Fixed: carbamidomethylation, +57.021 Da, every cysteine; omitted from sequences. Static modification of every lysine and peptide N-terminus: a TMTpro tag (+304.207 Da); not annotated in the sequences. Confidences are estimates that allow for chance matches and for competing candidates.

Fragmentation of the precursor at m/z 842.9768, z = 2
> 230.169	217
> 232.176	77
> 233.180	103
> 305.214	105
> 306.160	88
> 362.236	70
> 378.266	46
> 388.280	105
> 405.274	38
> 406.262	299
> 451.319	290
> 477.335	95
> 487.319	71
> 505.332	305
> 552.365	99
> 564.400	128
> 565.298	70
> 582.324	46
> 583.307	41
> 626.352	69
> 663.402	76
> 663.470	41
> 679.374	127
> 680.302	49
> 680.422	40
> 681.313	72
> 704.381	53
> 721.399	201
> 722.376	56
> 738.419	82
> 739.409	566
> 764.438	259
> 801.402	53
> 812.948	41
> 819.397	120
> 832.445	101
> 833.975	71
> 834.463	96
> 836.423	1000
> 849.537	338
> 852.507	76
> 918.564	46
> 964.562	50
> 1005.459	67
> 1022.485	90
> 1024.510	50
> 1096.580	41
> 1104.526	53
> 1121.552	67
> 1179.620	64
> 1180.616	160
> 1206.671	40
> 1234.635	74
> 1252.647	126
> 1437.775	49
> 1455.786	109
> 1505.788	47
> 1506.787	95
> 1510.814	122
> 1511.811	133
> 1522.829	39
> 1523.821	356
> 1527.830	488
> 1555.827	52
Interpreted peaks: 305.214 -> cleaved tag, 406.262 -> a1, 451.319 -> y1, 564.400 -> y2, 565.298 -> b2, 626.352 -> y8 2+, 663.470 -> y3, 721.399 -> b3, 819.397 -> b4-NH3, 833.975 -> precursor-H2O 2+, 834.463 -> precursor-NH3 2+, 836.423 -> b4, 849.537 -> y5, 964.562 -> y6, 1005.459 -> b6-NH3, 1022.485 -> b6, 1104.526 -> b7-NH3, 1121.552 -> b7, 1234.635 -> b8
Peptide candidates:
#1 EMRDGEVIK (99%)
Intensity explained: 39%
Bond coverage: 7 of 8
Cleavage: one end was not made by the enzyme

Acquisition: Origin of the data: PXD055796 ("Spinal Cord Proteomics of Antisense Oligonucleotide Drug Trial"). Sample from Homo sapiens. The sample: run type: fraction series; material: spinal cord tissue; extract: high-pH reversed-phase peptide fraction; fraction: 62. Cleaved with trypsin. Which instrument and fragmentation? Orbitrap Astral and HCD.